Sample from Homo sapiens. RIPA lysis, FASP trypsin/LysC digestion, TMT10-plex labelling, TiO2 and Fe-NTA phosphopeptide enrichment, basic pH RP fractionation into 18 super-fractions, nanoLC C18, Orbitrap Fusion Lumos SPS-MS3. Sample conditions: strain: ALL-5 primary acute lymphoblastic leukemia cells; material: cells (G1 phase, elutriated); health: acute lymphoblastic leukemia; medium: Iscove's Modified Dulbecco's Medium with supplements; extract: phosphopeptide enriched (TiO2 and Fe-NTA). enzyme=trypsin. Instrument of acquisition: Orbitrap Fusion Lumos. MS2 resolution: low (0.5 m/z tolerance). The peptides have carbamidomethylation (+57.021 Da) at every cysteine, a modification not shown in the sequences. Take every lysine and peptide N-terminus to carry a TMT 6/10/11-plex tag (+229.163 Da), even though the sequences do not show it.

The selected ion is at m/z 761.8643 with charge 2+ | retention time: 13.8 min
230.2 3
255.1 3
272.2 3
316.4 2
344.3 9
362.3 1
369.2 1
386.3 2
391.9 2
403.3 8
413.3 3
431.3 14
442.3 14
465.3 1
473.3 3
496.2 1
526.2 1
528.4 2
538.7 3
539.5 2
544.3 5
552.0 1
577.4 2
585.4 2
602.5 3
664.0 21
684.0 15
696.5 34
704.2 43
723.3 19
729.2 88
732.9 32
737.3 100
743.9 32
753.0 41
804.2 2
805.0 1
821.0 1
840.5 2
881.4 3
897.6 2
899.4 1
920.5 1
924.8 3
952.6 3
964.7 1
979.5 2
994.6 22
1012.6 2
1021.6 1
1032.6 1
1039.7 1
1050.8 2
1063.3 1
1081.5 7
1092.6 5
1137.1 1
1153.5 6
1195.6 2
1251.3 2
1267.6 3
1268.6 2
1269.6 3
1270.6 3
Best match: NSPGS[+79.9663]QVASNPR
Posterior probability: 99%
Close rivals: -
Mods: phosphorylation on S5 | Formula: C56[13C]4H101N19[15N]O24P | Precursor mass error: +0.0 ppm | Bond coverage: 7 of 11 | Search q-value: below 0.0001 | Source protein: 5'-3' exoribonuclease 2 (XRN2, Q9H0D6) | Position in protein: 447-458 | Species: Homo sapiens | Stretches of unproven order: P3-G4, S5-V7, P11-R12
Fragment assignments:
* 255.1 = y2-NH3
* 272.2 = y2
* 344.3 = b1
* 386.3 = y3
* 403.3 = a2
* 413.3 = b2-H2O
* 431.3 = b2
* 473.3 = y4
* 544.3 = y5
* 585.4 = b4
* 753.0 = p-H2O(2+)
* 840.5 = y8-H3PO4
* 881.4 = b7-H3PO4
* 952.6 = b8-H3PO4
* 979.5 = b7
* 994.6 = y10-H3PO4
* 1081.5 = y11-H3PO4
* 1092.6 = y10
* 1153.5 = b10-H3PO4